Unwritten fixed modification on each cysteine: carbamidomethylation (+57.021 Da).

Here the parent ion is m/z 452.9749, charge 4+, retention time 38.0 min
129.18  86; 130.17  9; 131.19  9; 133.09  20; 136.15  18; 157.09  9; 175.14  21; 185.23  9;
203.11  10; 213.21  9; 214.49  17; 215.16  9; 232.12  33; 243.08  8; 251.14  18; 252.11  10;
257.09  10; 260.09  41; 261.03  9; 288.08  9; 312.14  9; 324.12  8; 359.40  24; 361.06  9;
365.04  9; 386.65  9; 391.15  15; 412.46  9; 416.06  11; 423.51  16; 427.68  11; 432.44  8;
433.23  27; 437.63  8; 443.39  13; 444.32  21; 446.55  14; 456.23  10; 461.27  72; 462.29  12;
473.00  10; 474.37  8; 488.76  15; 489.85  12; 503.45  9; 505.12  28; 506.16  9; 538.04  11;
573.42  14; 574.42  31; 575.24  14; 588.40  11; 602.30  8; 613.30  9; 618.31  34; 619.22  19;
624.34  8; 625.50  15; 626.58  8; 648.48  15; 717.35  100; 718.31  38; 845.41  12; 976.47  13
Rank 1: KGGFAICVMKPDGSGER 0.98
Modified residues: only the fixed ones
Monoisotopic mass: 1807.8709 Da
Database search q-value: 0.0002
Organism: Methylorubrum extorquens
Neutral mass: 1807.870 Da
Interpreted peaks: 157.09 y1-18; 175.14 y1; 215.16 a3; 243.08 b3; 361.06 y3; 423.51 y8(2+); 433.23 a5; 461.27 b5; 462.29 b5 isotope; 488.76 y9(2+); 505.12 y5; 506.16 y5 isotope; 574.42 b6; 575.24 b6 isotope; 602.30 y6-18; 618.31 y11(2+); 717.35 y7; 718.31 y7 isotope; 845.41 y8; 976.47 y9

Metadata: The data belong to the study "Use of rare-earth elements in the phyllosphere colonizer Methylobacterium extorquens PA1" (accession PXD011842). Sample organism: Methylorubrum extorquens PA1. The enzyme used for digestion was trypsin. Instrument: Orbitrap Fusion (fragmentation by HCD). Expect fragment mass errors of up to 0.5 m/z.